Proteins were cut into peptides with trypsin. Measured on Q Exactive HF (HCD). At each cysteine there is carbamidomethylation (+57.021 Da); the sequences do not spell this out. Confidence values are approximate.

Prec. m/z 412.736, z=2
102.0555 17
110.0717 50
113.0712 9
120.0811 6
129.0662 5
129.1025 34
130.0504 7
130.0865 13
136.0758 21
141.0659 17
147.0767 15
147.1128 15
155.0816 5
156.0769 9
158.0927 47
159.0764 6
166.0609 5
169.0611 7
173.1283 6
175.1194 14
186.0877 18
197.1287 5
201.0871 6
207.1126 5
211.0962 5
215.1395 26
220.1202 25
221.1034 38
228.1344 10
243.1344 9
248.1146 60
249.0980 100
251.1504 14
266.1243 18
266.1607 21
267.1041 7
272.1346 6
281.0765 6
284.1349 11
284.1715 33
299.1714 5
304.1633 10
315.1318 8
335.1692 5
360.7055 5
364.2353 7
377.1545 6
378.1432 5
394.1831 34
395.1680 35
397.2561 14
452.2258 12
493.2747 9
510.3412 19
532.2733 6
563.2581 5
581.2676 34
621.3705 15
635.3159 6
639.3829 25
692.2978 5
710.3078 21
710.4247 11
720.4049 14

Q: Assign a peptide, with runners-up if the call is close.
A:
1. NAEILHK (99%)

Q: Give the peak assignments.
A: 102.06 immonium E; 110.07 immonium H; 129.10 y1-H2O; 130.09 y1-NH3; 147.11 y1; 158.09 a2; 169.06 b2-NH3; 186.09 b2; 266.16 y2-H2O; 284.17 y2; 315.13 b3; 364.24 internal ILH; 397.26 y3; 493.27 internal EILH; 510.34 y4; 621.37 y5-H2O; 639.38 y5; 710.42 y6

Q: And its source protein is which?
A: Threonine synthase (thrC, Q185Q9), residues 469 to 475.

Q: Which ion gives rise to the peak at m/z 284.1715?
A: Ion: y2. m/z: 284.1715. Corresponds to the last 2 residues (HK), charge 1+.

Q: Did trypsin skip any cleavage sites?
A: No missed sites.

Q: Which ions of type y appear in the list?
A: y1, y2, y3, y4, y5 and y6.